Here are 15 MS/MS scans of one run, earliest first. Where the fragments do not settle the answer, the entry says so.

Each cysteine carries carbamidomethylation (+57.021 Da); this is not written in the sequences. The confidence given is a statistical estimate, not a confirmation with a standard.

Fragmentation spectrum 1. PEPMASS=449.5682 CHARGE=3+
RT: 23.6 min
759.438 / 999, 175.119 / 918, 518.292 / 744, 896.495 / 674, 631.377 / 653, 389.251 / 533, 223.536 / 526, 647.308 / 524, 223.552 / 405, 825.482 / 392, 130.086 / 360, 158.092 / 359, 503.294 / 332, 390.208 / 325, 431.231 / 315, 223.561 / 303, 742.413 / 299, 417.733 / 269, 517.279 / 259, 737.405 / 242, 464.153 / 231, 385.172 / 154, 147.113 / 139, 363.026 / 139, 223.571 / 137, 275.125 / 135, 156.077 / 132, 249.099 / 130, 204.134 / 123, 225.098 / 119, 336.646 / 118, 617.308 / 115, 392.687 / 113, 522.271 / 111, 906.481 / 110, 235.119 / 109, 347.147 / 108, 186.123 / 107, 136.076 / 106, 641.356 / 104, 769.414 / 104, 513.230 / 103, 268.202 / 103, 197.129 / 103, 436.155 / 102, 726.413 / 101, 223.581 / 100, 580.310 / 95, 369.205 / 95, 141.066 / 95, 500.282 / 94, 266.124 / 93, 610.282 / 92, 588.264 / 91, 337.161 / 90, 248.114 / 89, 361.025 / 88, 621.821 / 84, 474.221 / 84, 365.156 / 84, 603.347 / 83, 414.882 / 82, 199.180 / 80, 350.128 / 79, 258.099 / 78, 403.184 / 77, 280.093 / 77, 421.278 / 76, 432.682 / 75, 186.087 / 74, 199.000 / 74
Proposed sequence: NAQHHQLETLR
How sure: 0.99
Calculated monoisotopic mass: 1345.6851 Da
Backbone bonds with an ion: 8 of 10
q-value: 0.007
Organism: Cajanus cajan
Observed mass: 1345.683 Da
Labelled peaks: 759.438 y6 | 175.119 y1 | 518.292 y4 | 896.495 y7 | 631.377 y5 | 389.251 y3 | 158.092 a2 | 742.413 y6-17 | 517.279 y8(2+) | 186.123 y3-18(2+) | 500.282 y4-18 | 588.264 b5 | 337.161 internal-AQH | 474.221 internal-AQHH | 403.184 internal-QHH | 186.087 b2

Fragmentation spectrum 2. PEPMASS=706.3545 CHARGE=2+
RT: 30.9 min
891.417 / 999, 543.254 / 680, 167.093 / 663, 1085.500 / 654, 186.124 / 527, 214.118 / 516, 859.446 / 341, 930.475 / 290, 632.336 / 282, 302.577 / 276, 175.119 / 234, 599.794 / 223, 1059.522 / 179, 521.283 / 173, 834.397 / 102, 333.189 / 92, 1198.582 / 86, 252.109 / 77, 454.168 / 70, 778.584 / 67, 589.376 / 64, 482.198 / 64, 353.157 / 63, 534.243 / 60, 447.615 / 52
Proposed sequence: unidentified
Observed mass: 1410.694 Da
Several fragments fit a peptide of similar m/z: GASHEAPFSQPQR/2 at m/z 706.34, with 175.119 y1 | 353.157 b4 | 482.198 b5 | 859.446 y7 | 930.475 y8 | 1059.522 y9

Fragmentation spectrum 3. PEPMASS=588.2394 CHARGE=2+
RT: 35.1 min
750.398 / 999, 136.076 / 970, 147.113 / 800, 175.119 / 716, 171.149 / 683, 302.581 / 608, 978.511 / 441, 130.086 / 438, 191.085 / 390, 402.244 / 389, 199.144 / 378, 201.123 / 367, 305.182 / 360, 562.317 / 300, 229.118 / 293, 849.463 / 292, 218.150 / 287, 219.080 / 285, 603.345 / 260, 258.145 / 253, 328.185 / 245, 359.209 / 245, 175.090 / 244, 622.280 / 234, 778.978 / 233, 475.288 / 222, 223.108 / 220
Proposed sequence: no peptide assigned
Observed mass: 1174.464 Da

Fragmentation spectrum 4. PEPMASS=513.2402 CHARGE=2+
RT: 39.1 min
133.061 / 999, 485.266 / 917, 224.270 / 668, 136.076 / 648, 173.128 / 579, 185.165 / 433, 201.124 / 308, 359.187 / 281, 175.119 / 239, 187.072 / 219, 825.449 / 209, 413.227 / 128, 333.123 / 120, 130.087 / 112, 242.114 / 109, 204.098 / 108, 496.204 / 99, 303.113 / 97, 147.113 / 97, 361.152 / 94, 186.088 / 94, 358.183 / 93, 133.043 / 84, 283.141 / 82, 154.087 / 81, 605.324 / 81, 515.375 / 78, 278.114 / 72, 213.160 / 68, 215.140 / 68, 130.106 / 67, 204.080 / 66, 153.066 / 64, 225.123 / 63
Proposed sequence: unidentified
Observed mass: 1024.466 Da

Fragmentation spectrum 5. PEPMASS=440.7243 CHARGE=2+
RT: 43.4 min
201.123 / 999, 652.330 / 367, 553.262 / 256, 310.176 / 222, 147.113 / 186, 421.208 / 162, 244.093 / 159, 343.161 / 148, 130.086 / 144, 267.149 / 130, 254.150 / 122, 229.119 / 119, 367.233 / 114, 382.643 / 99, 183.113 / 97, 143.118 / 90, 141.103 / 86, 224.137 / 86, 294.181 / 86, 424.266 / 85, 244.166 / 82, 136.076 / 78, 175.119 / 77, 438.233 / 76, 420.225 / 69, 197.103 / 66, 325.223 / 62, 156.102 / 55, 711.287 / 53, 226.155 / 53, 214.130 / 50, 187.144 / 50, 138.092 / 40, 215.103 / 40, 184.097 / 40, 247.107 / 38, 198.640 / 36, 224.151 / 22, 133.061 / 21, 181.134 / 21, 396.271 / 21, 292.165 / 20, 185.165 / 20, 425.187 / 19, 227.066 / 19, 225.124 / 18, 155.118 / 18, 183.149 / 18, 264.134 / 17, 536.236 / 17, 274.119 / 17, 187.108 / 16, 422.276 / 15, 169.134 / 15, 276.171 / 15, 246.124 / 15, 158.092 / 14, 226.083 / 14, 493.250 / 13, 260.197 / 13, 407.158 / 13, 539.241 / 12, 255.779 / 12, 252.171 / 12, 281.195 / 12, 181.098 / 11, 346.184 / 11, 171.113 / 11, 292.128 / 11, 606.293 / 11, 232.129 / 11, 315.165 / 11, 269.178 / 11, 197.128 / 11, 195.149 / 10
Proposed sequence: DLVDQYK
How sure: 0.85
Not ruled out: another sequence or form 0.15
Calculated monoisotopic mass: 879.4338 Da
Backbone bonds with an ion: 5 of 6
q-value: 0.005
Organism: Cajanus cajan
Observed mass: 879.434 Da
Labelled peaks: 201.123 a2 | 652.330 y5 | 553.262 y4 | 310.176 y2 | 147.113 y1 | 421.208 y3-17 | 244.093 internal-DQ | 343.161 internal-VDQ | 130.086 y1-17 | 229.119 b2 | 136.076 imm. Y | 438.233 y3 | 420.225 y3-18 | 215.103 internal-VD | 292.165 y2-18 | 264.134 internal-QY-28 | 536.236 y4-17 | 187.108 internal-VD-28 | 407.158 internal-DQY | 292.128 internal-QY

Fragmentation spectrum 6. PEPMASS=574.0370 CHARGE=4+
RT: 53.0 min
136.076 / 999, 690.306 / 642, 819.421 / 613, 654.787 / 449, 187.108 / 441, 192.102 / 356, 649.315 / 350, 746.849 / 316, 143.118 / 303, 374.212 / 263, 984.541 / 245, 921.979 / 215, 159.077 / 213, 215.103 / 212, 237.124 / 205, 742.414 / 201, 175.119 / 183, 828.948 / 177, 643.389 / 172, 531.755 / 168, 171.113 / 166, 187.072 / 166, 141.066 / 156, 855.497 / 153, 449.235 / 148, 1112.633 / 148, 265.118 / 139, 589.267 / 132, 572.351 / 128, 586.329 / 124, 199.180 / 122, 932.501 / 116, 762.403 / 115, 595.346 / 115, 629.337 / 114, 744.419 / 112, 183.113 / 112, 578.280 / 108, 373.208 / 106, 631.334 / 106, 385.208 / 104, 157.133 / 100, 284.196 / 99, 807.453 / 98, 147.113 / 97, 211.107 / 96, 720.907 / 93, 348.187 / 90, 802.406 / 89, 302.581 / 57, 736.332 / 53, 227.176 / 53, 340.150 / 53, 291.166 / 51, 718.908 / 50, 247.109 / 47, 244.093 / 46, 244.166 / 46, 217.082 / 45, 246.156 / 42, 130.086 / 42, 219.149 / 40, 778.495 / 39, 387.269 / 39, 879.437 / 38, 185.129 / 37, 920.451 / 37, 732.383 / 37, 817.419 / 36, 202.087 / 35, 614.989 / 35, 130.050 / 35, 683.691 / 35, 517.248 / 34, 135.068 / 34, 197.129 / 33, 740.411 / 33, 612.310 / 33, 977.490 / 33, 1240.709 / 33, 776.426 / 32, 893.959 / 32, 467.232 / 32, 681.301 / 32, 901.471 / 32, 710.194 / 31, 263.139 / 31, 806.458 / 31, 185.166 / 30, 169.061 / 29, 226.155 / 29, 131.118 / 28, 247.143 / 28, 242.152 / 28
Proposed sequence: unknown
Observed mass: 2292.119 Da

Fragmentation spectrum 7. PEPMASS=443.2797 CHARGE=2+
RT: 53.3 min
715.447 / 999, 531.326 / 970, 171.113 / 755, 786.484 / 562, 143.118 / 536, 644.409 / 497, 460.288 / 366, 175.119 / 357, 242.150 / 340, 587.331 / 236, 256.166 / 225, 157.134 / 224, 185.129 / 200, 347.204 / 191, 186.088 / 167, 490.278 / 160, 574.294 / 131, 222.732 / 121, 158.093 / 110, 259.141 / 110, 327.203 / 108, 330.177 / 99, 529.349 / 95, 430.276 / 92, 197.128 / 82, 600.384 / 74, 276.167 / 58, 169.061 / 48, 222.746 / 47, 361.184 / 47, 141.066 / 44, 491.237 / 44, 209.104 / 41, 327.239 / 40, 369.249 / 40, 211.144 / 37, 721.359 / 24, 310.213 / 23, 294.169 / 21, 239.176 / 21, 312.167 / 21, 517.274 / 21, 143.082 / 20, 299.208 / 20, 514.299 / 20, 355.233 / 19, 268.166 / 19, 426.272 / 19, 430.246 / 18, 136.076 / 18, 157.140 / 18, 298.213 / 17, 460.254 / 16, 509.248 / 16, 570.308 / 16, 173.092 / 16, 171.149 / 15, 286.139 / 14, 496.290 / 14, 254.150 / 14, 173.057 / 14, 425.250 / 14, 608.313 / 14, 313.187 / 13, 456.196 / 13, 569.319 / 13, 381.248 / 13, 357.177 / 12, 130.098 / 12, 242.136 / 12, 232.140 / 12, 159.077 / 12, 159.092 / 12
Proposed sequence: VAALVEKR
How sure: 0.75
Not ruled out: another sequence or form 0.25
Observed mass: 884.545 Da
Labelled peaks: 715.447 y6 | 531.326 y4 | 171.113 b2 | 786.484 y7 | 143.118 a2 | 644.409 y5 | 175.119 y1 | 242.150 b3 | 256.166 internal-AAL | 157.134 internal-AL-28 | 185.129 internal-AL | 158.093 y1-17 | 327.239 a4 | 143.082 internal-AA | 514.299 y4-17 | 355.233 b4

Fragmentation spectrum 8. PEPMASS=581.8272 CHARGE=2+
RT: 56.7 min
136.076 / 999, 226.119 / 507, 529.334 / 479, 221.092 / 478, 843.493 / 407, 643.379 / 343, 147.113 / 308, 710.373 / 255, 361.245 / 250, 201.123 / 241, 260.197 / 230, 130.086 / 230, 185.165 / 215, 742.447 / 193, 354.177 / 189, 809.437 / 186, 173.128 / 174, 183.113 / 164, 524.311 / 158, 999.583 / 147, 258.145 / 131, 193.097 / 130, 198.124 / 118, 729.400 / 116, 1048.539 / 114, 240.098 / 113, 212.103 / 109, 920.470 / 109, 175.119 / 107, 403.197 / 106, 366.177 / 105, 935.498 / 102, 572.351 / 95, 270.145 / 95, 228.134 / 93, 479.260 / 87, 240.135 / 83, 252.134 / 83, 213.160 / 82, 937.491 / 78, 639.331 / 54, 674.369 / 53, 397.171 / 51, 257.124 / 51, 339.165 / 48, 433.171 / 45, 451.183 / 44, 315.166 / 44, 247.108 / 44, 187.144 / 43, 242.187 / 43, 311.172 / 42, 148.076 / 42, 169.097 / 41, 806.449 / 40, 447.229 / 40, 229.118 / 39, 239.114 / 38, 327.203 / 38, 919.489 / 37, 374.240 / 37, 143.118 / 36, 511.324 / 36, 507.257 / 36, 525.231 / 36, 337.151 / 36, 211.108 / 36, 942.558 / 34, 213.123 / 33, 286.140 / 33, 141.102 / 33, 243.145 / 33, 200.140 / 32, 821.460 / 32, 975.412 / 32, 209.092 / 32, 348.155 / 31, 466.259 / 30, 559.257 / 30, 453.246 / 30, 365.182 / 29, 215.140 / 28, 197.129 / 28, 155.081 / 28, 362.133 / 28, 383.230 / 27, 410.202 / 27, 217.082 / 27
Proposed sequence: not identified
Observed mass: 1161.640 Da

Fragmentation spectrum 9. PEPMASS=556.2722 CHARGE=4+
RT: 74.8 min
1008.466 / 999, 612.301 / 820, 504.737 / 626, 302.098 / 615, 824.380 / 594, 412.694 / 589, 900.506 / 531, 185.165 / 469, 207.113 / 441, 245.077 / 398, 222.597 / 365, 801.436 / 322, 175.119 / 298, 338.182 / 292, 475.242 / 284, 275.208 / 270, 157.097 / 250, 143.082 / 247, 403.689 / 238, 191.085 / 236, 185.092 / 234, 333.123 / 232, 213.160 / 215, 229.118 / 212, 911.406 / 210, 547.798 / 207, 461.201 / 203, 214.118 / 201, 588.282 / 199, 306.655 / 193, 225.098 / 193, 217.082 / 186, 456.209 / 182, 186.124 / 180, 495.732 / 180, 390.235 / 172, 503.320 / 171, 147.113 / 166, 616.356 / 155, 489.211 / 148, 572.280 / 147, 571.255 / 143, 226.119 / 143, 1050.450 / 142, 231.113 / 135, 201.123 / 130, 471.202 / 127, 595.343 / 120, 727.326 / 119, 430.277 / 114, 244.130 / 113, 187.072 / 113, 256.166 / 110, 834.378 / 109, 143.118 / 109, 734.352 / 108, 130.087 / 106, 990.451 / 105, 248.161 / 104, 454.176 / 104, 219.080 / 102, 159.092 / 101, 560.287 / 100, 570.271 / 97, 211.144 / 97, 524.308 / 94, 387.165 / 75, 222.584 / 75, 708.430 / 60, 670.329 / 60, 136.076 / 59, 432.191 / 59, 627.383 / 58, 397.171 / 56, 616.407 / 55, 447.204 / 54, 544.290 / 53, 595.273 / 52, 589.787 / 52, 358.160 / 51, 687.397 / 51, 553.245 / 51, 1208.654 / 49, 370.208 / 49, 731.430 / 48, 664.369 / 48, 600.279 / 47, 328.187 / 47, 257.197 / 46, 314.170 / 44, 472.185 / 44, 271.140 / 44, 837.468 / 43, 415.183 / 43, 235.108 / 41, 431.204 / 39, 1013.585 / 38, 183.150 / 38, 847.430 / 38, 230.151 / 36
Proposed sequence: unassigned
Observed mass: 2221.060 Da

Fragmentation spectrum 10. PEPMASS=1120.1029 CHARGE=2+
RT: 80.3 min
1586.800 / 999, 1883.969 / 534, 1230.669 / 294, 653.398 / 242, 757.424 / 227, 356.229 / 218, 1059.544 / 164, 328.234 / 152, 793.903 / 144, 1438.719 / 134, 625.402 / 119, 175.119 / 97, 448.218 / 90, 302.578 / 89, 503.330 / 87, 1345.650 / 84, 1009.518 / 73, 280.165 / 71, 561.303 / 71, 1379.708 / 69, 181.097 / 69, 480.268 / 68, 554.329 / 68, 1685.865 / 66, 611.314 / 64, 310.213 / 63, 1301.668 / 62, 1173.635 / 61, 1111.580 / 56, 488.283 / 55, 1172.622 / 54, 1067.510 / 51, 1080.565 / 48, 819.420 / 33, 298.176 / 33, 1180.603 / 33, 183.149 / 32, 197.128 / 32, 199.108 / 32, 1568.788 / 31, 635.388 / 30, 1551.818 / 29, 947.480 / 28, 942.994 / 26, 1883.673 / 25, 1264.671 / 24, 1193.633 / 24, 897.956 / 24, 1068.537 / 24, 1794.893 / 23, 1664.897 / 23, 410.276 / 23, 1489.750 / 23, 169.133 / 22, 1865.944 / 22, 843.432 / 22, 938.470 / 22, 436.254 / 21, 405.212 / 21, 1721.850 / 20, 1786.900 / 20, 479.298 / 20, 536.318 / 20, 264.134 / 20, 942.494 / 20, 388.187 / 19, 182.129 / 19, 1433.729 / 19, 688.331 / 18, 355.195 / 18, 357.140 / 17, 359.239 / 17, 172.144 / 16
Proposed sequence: not identified
Observed mass: 2238.191 Da

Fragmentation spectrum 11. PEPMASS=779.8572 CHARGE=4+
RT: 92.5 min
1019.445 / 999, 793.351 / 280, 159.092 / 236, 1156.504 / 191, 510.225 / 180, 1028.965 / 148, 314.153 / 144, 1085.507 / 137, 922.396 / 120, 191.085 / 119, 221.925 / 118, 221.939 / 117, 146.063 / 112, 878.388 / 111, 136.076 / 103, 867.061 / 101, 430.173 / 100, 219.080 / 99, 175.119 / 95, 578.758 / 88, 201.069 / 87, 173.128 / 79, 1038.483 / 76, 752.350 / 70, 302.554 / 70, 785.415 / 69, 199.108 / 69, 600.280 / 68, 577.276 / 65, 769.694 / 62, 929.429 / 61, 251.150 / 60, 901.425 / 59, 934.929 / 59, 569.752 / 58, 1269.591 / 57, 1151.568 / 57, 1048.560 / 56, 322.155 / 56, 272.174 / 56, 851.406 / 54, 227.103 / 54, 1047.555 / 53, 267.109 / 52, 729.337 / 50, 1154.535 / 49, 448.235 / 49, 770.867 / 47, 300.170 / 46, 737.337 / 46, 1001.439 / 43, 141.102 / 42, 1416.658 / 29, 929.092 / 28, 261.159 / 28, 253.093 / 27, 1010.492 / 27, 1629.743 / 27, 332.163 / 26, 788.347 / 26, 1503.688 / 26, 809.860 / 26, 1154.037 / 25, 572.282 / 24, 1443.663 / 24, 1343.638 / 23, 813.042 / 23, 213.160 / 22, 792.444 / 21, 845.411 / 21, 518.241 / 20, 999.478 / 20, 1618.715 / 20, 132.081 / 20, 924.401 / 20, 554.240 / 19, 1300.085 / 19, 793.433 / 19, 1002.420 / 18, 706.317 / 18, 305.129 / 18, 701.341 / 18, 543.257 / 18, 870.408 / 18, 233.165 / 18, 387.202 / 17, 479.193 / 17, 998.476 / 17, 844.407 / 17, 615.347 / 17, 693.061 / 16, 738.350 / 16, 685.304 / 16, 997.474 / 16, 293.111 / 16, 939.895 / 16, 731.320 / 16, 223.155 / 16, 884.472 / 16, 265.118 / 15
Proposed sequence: no confident match
Observed mass: 3115.400 Da

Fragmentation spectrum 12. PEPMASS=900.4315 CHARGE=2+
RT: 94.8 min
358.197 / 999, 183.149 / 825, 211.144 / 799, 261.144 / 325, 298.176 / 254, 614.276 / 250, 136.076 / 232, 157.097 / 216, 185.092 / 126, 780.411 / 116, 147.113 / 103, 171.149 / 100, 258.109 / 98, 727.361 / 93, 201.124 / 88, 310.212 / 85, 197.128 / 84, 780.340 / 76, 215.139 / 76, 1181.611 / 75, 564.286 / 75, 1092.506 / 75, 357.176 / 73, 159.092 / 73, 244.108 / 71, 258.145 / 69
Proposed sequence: DLQQEITDGDVEVPLE
How sure: 0.90
Calculated monoisotopic mass: 1798.8473 Da
Backbone bonds with an ion: 5 of 15
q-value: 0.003
Organism: Cajanus cajan
Observed mass: 1798.848 Da
Labelled peaks: 358.197 y3 | 261.144 y2 | 614.276 b5 | 727.361 b6 | 201.124 a2 | 310.212 internal-VPL | 357.176 b3

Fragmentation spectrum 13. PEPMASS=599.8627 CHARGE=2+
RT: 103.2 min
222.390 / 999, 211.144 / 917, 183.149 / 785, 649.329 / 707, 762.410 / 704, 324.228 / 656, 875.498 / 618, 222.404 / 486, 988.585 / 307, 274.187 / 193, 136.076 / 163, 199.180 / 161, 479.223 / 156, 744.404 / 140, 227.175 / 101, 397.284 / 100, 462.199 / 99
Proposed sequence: PLLLTLMIER
How sure: 0.30
Not ruled out: LPLESKVKER 0.15; another sequence or form 0.55
More than one peptide fits the precursor and some of the fragments.
Observed mass: 1197.711 Da
Labelled peaks, assuming the first: 211.144 b2 | 183.149 a2 | 762.410 y6 | 324.228 b3 | 875.498 y7 | 988.585 y8 | 199.180 internal-LL-28 | 744.404 y6-18 | 227.175 internal-LL

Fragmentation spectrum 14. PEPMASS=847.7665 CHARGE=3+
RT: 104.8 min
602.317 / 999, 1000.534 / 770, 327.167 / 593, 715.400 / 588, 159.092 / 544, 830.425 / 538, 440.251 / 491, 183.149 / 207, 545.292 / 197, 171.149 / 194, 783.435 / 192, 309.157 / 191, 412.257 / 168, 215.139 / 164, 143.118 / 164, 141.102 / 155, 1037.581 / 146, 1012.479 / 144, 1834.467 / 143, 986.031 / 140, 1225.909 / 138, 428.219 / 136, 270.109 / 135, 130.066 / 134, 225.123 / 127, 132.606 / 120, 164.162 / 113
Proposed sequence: no confident match
Observed mass: 2540.278 Da

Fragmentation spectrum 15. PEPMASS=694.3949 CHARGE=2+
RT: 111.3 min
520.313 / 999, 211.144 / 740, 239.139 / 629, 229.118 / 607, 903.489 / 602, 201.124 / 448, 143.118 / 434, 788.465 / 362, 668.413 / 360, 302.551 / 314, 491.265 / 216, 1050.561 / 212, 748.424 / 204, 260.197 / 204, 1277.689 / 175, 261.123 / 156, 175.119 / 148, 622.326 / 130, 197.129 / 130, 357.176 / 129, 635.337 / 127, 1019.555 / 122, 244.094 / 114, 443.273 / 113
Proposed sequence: unidentified
Observed mass: 1386.775 Da

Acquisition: Sample: Cajanus cajan. The sample: material: leaf. Digestion enzyme: trypsin. Instrument for these spectra: Q Exactive HF.